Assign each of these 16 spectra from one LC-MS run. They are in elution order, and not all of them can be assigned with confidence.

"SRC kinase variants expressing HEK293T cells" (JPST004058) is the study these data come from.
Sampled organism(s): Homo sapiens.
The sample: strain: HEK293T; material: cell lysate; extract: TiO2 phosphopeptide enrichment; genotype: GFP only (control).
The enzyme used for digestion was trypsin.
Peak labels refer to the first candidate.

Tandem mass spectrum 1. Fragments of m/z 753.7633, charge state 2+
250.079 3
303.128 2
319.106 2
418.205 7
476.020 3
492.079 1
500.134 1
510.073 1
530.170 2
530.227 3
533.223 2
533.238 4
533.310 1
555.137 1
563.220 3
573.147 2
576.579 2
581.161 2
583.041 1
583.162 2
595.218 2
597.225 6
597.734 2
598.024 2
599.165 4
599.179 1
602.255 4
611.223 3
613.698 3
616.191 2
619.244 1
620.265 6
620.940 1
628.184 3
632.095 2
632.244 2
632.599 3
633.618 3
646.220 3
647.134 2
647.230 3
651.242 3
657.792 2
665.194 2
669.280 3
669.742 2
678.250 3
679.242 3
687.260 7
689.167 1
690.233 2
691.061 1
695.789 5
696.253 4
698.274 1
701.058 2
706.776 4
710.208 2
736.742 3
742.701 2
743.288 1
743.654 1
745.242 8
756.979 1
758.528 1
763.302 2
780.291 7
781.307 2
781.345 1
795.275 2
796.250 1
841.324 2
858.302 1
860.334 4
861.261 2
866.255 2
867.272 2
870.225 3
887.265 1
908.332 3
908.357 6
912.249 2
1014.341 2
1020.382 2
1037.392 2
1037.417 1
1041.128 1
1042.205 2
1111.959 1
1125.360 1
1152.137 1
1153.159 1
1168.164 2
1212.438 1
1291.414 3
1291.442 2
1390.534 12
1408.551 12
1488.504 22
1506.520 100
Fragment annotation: y(4) (418.21); y(5) (533.24); y(6) (620.27); y(7) (780.29); y(8) (908.36); y(9) (1037.39); y(11) (1291.41); y(11)^2 (646.22); b(3) (303.13); b(5) (599.17); b(7) (887.27); y(6)-H2O (602.26); y(9)-NH3 (1020.38); y(11)-H3PO4^2 (597.23); b(5)-H2O (581.16); b(6)-NH3 (710.21); b(7)-NH3 (870.23); p-NH3^2 (745.24); p (1506.52)
Sequence: QSSS[Phospho]EQC[Carbamidomethyl]SDGEGR
Probability: 0.80
Other contenders: QSS[Phospho]SEQC[Carbamidomethyl]SDGEGR - 0.20
Localization is not certain.
Protein: Isoform 2 of TBC1 domain family member 4 (TBC1D4, O60343-2); Protein positions: 671-683

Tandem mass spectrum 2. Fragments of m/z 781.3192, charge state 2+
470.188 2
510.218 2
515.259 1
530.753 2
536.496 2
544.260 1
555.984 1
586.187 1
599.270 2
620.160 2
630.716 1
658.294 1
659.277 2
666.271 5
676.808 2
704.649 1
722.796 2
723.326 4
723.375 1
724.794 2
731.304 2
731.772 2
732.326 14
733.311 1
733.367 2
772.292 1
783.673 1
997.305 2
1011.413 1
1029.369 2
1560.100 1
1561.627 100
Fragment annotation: y(11)^2 (666.27); b(5) (586.19); b(9) (1029.37); y(9)-NH3^2 (530.75); b(12)-H3PO4^2 (659.28); p-H3PO4^2 (732.33); p (1561.63)
Sequence: TES[Phospho]STEGKEQEEK
Probability: 0.35
Other contenders: TESS[Phospho]TEGKEQEEK - 0.30; TESST[Phospho]EGKEQEEK - 0.20
Localization is not certain.
Protein: Matrin-3 (MATR3, P43243); Protein positions: 618-630

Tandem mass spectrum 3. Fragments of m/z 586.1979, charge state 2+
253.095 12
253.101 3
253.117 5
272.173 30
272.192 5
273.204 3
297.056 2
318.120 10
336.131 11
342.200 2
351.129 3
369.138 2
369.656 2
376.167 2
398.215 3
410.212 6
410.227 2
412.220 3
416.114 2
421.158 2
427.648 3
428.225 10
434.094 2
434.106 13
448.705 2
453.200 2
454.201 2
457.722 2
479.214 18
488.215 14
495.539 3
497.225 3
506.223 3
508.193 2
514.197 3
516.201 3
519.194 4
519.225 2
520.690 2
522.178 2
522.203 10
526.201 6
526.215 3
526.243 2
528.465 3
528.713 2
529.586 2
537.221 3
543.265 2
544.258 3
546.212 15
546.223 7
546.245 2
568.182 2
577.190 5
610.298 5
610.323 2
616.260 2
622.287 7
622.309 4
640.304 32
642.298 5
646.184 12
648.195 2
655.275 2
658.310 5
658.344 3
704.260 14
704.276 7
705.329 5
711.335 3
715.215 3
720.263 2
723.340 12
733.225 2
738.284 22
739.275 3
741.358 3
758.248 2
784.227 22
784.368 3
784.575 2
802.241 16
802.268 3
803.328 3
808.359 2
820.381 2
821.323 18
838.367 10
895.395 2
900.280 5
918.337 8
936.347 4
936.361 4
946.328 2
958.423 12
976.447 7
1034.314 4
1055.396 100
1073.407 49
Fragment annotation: y(2) (272.17); y(4) (526.20); y(6) (738.28); y(8) (1034.31); b(2) (253.10); b(3) (434.11); b(5) (646.18); b(6) (733.23); y(3)-H2O (421.16); y(4)-H3PO4 (428.23); y(4)-H2O (508.19); y(6)-H3PO4 (640.30); y(6)-H2O (720.26); y(7)-H3PO4 (821.32); y(8)-H3PO4 (936.35); b(3)-H3PO4 (336.13); b(6)-H2O (715.22); b(6)-H3PO4^2 (318.12); b(7)-H3PO4 (802.24); p-H2O^2 (577.19)
Sequence: HDT[Phospho]PDSS[Phospho]PR
Probability: 0.95
Share of listed intensity explained: 31%; Protein: BUD13 homolog (BUD13, Q9BRD0); Protein positions: 121-129

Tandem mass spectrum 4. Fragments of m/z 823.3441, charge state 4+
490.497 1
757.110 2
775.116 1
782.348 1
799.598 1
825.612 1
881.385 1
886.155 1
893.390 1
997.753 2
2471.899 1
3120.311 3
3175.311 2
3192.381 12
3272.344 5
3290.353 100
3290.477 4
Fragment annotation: y(38) (3175.31); b(21)^2 (893.39); p (3290.35)
Sequence: DGQGTAGGHGSGGGQRPGGGHGSGGGQGPGDGHGS[Phospho]GGGK
Probability: 0.35
Other contenders: DGQGTAGGHGSGGGQRPGGGHGS[Phospho]GGGQGPGDGHGSGGGK - 0.20
Localization is not certain.

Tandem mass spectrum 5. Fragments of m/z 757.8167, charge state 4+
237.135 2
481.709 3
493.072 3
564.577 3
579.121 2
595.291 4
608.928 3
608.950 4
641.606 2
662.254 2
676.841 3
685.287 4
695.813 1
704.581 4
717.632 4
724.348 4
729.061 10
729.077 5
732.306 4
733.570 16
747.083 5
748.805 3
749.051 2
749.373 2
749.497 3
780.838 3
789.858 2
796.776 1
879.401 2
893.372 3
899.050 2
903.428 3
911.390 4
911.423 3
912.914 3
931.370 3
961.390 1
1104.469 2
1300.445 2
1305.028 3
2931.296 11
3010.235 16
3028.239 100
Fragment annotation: y(12)^2 (789.86); y(14)^2 (911.39); y(15)^3 (641.61); y(23)^3 (931.37); b(2) (237.14); b(6) (595.29); y(12)-H2O^2 (780.84); y(15)-H3PO4^2 (912.91); y(18)-H3PO4^2 (1104.47); b(9)-H3PO4 (879.40); p (3028.24)
Sequence: VHSPSSQS[Phospho]SETDQENEREQS[Phospho]PEKPR
Probability: 0.40
Other contenders: VHSPSSQSS[Phospho]ETDQENEREQS[Phospho]PEKPR - 0.25; VHS[Phospho]PSSQSSETDQENEREQS[Phospho]PEKPR - 0.15
Localization is not certain.

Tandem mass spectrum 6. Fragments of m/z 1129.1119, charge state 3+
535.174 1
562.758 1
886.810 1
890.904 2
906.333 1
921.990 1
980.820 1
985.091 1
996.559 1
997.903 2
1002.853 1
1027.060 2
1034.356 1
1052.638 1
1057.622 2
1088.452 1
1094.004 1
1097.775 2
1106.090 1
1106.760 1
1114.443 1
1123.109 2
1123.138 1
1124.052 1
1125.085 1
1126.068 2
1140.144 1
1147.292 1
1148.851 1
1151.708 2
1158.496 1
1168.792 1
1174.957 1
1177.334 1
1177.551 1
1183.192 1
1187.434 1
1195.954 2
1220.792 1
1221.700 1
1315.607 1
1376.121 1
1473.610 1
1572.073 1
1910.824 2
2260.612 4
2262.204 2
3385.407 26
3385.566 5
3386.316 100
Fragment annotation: y(15)^2 (890.90); b(9) (906.33); b(19)^2 (1002.85); p-H2O^3 (1123.11)
Sequence: SDDESPSTSS[Phospho]GSSDADQRDPAAPEPEEQEER
Probability: 0.15
Other contenders: SDDESPSTSSGS[Phospho]SDADQRDPAAPEPEEQEER - 0.10; SDDES[Phospho]PSTSSGSSDADQRDPAAPEPEEQEER - 0.10; SDDESPSTSSGSS[Phospho]DADQRDPAAPEPEEQEER - 0.10
Localization is not certain.

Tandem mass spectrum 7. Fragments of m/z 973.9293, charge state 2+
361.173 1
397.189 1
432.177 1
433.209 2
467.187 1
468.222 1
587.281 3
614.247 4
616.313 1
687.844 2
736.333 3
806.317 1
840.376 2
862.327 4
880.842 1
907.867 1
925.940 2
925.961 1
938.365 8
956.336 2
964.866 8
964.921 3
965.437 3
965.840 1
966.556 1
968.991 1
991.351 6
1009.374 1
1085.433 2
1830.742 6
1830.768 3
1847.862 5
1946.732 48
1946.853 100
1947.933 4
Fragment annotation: y(14)^2 (736.33); p-H2O^2 (964.92); p (1946.85)
Sequence: SSDVSPPLGQHETGGS[Phospho]PSK
Probability: 0.40
Other contenders: SSDVSPPLGQHETGGSPS[Phospho]K - 0.10; SSDVSPPLGQHET[Phospho]GGSPSK - 0.05
Localization is not certain.

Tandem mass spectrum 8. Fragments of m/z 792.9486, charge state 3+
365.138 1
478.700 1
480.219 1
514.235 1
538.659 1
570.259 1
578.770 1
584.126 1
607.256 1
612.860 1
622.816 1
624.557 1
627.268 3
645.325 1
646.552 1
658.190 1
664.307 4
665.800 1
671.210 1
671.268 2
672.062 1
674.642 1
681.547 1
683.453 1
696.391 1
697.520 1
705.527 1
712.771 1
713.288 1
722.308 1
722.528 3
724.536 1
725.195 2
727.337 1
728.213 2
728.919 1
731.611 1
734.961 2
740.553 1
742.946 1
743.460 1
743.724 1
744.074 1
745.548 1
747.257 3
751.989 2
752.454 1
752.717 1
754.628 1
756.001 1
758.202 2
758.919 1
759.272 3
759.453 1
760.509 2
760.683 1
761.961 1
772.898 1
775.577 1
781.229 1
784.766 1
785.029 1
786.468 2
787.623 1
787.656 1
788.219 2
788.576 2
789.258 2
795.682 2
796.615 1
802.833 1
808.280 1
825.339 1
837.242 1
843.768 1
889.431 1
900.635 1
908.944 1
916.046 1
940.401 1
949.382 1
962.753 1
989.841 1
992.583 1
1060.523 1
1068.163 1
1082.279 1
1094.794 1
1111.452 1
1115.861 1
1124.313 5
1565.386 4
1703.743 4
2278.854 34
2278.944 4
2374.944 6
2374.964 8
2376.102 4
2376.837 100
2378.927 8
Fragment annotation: y(6) (825.34); y(7)^2 (478.70); y(10)^2 (627.27); y(12)^2 (713.29); y(19)^3 (747.26); b(7) (837.24); b(10) (1124.31); b(19)^2 (1115.86); y(12)-H3PO4^2 (664.31); p (2376.84)
Sequence: HSC[Carbamidomethyl]S[Phospho]PMGDGDPEAMEES[Phospho]PRK
Probability: 0.60
Other contenders: HS[Phospho]C[Carbamidomethyl]SPMGDGDPEAMEES[Phospho]PRK - 0.30
Localization is not certain.
Protein: Ubiquitin carboxyl-terminal hydrolase 36 (USP36, Q9P275); Protein positions: 936-955

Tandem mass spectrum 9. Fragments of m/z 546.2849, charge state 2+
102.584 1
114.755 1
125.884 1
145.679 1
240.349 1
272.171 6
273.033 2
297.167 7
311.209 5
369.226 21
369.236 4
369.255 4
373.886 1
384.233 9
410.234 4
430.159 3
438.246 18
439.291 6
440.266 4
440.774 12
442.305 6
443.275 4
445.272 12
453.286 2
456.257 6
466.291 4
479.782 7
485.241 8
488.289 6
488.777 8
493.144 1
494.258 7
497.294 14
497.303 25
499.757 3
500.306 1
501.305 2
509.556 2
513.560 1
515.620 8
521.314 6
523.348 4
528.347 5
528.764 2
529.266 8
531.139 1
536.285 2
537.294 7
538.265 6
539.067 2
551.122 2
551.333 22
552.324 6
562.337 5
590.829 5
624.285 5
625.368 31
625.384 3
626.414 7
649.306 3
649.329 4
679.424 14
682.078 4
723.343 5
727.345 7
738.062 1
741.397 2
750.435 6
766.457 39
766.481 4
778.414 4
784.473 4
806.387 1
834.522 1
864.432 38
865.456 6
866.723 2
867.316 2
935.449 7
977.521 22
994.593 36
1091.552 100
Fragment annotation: y(2) (272.17); y(3) (369.23); y(5) (649.31); y(7) (864.43); y(8) (977.52); b(6) (723.34); y(4)-H3PO4 (438.25); y(5)-H3PO4 (551.33); y(6)-H3PO4 (679.42); y(7)-H3PO4 (766.46); b(6)-H3PO4 (625.37); p-H3PO4^2 (497.29); internal ISKL (442.31)
Sequence: NISKLS[Phospho]PPR
Probability: 0.99
Share of listed intensity explained: 35%; Protein: Mis18-binding protein 1 (MIS18BP1, Q6P0N0); Protein positions: 360-368

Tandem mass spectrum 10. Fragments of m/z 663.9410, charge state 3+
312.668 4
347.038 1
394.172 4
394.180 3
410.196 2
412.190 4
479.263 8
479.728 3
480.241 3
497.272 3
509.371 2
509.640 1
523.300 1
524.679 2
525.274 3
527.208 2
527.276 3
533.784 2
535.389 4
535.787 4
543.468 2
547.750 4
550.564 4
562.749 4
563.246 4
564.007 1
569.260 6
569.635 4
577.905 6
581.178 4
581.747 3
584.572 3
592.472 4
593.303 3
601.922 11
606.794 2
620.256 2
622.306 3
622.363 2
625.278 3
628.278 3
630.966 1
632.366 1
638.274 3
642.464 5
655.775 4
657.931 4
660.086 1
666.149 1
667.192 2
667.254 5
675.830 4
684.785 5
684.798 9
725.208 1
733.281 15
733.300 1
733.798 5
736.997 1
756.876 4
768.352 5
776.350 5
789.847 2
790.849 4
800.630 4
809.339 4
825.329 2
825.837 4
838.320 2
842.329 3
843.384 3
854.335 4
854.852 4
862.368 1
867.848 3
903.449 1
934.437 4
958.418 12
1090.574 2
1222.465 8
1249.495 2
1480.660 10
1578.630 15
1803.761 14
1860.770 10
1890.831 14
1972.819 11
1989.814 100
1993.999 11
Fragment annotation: y(8) (958.42); y(10) (1222.47); y(13)^2 (733.28); y(14) (1578.63); y(15)^2 (825.33); y(17) (1803.76); y(17)^3 (601.92); y(18) (1860.77); b(5) (412.19); b(6) (525.27); b(9) (768.35); y(10)-H3PO4^2 (562.75); y(11)-H2O^2 (667.25); y(12)-H3PO4^2 (655.78); y(14)-H3PO4 (1480.66); y(15)-H3PO4^2 (776.35); b(5)-H2O (394.17); b(11)-H3PO4 (934.44); a(6) (497.27); p-H2O^3 (657.93); p (1989.81); y(10)-H3PO4^2+i (563.25)
Sequence: EGPGALGGEPS[Phospho]PPTHS[Phospho]PSR
Probability: 0.65
Other contenders: EGPGALGGEPS[Phospho]PPTHSPS[Phospho]R - 0.10; EGPGALGGEPS[Phospho]PPT[Phospho]HSPSR - 0.05
Localization is not certain.
Protein: Protein KRBA1 (KRBA1, A5PL33); Protein positions: 167-185

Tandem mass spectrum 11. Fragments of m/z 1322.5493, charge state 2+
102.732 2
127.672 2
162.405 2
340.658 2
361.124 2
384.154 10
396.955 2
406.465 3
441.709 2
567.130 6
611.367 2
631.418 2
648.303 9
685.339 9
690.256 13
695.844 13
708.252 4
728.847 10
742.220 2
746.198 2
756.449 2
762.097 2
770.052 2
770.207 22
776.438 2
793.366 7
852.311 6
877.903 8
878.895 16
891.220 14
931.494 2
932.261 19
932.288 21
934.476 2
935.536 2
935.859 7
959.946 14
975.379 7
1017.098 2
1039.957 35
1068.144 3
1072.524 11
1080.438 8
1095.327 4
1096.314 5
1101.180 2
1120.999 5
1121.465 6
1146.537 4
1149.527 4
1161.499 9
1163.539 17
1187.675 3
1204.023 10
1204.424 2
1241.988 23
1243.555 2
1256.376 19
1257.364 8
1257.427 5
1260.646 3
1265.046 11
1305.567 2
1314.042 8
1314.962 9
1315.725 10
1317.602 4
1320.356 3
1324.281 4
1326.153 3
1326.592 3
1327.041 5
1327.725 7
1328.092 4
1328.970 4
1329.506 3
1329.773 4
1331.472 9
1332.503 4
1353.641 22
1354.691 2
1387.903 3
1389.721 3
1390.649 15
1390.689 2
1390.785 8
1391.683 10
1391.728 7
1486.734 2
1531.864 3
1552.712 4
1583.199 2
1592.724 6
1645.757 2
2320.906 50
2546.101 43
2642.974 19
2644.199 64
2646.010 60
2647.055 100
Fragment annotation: y(7) (793.37); y(11) (1149.53); y(13) (1317.60); b(6) (690.26); b(8) (975.38); p-NH3^2 (1314.04)
Sequence: AS[Phospho]PEPQRENAS[Phospho]PAPGTTAEEAMSR
Probability: 0.45

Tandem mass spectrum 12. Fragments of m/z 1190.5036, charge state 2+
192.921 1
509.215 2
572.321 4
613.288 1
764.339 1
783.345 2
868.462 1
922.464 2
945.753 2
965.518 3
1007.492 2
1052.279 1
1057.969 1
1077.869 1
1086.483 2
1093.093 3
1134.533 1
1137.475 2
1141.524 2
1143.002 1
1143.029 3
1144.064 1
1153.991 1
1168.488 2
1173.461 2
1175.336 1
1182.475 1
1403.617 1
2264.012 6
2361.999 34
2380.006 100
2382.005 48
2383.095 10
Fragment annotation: y(6) (572.32); y(9) (868.46); y(10) (965.52); y(14) (1403.62); b(4)-H2O (509.22); p-H3PO4^2 (1141.52); p (2380.01)
Sequence: EHYPVSS[Phospho]PSSPS[Phospho]PPAQPGGVSR
Probability: 0.10
Other contenders: EHYPVS[Phospho]SPSSPS[Phospho]PPAQPGGVSR - 0.10; EHYPVSS[Phospho]PSS[Phospho]PSPPAQPGGVSR - 0.05; EHYPVSSPSS[Phospho]PS[Phospho]PPAQPGGVSR - 0.05
Localization is not certain.

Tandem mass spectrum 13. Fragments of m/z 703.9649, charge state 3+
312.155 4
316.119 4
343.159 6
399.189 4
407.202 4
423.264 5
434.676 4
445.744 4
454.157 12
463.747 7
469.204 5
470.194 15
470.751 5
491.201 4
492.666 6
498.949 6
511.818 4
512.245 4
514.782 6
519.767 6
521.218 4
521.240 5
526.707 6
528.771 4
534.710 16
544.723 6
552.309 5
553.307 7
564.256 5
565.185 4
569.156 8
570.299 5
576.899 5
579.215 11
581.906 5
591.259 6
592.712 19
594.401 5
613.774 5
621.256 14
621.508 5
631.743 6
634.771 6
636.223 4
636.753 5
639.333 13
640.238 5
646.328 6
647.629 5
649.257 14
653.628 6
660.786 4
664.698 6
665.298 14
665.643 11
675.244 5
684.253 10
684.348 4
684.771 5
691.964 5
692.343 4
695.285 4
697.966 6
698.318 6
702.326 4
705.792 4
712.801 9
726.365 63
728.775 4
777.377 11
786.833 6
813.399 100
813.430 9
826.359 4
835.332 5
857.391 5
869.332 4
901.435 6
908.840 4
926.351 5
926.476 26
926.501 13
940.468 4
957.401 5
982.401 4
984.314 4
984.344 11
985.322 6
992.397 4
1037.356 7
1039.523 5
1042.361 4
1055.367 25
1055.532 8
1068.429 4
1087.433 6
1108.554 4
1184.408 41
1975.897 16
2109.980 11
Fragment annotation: y(3) (423.26); y(4) (552.31); y(5) (639.33); y(6) (726.37); y(7) (813.40); y(7)^2 (407.20); y(8) (926.48); y(8)^2 (463.75); y(9) (1055.53); b(8) (984.34); b(8)^2 (492.67); b(9) (1055.37); b(10) (1184.41); b(10)^2 (592.71); b(11)^2 (649.26); b(17)^2 (982.40); y(10)-H2O (1108.55); b(4)-NH3 (469.20); b(9)-H3PO4 (957.40); b(9)-H2O (1037.36); b(11)-H2O^2 (640.24); b(12)-NH3^2 (684.25); p-H2O^3 (697.97)
Sequence: KDNQES[Phospho]SDAELSSSEYIK
Probability: 0.55
Other contenders: KDNQESS[Phospho]DAELSSSEYIK - 0.40
Localization is not certain.
Protein: Chromosome alignment-maintaining phosphoprotein 1 (CHAMP1, Q96JM3); Protein positions: 621-638

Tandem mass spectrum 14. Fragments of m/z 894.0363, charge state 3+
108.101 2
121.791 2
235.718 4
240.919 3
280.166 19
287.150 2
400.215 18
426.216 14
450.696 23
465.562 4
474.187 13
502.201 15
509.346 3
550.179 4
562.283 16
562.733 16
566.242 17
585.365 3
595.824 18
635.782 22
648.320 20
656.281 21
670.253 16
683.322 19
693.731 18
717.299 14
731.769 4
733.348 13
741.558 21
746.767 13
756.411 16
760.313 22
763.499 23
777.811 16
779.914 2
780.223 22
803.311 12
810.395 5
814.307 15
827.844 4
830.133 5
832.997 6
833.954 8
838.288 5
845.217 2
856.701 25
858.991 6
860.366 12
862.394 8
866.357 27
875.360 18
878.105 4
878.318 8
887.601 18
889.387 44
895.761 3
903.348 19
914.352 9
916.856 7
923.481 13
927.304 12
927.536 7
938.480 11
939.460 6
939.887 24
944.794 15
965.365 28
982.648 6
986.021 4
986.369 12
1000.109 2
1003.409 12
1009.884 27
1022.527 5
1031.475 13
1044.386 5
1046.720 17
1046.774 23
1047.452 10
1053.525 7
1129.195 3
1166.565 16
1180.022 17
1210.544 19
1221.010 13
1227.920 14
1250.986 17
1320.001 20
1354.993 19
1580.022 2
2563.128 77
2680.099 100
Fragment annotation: y(5) (562.28); y(7) (810.40); y(10) (1166.57); b(7) (803.31); b(9) (1003.41); y(15)-NH3^2 (866.36); b(8)-H2O (914.35); b(9)-NH3 (986.37)
Sequence: NQSEEQSEASS[Phospho]EQLDQFTQSAEK
Probability: 0.40
Other contenders: NQSEEQSEAS[Phospho]SEQLDQFTQSAEK - 0.20
Localization is not certain.

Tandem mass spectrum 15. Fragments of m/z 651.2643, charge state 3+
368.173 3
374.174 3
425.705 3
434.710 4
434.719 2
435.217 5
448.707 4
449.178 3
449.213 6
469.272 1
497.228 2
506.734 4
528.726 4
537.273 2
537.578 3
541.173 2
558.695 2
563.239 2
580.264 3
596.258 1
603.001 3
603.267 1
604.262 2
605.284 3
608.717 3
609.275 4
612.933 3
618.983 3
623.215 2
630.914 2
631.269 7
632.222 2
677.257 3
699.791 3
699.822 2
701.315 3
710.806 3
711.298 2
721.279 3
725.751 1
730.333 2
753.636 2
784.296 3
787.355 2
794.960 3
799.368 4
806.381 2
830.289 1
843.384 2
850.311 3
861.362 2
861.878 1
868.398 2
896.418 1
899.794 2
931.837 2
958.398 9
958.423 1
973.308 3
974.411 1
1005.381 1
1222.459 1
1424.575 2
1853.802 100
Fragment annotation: y(5) (701.32); y(7) (958.40); y(9) (1222.46); b(5) (631.27); b(6) (730.33); b(7)^2 (449.18); b(7)-H3PO4 (799.37); b(8)-H3PO4 (896.42); b(8)-H3PO4^2 (448.71); b(9)-H3PO4^2 (497.23)
Sequence: DERETVS[Phospho]PPC[Carbamidomethyl]FDEYK
Probability: 0.90
Share of listed intensity explained: 14%; Protein: PR domain zinc finger protein 2 (PRDM2, Q13029); Protein positions: 790-804

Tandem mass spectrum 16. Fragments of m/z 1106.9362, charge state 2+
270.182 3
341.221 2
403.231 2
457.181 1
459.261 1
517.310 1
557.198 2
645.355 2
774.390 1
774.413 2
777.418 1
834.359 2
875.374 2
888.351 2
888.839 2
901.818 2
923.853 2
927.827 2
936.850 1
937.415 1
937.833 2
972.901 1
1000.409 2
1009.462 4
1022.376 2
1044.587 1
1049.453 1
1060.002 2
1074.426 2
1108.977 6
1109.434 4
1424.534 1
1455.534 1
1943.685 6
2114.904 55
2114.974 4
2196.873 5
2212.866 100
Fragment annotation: y(3) (403.23); y(5) (645.36); y(6) (774.39); y(15)^2 (936.85); y(16) (1943.69); b(3) (270.18); b(4) (341.22); y(15)-H2O^2 (927.83); y(17)-H3PO4^2 (972.90); p (2212.87)
Sequence: GLVAAY[Phospho]SGDS[Phospho]DNEEELVER
Probability: 0.45
Other contenders: GLVAAY[Phospho]S[Phospho]GDSDNEEELVER - 0.30; GLVAAYS[Phospho]GDS[Phospho]DNEEELVER - 0.10
Localization is not certain.
Protein: RNA-binding protein 5 (RBM5, P52756); Protein positions: 615-633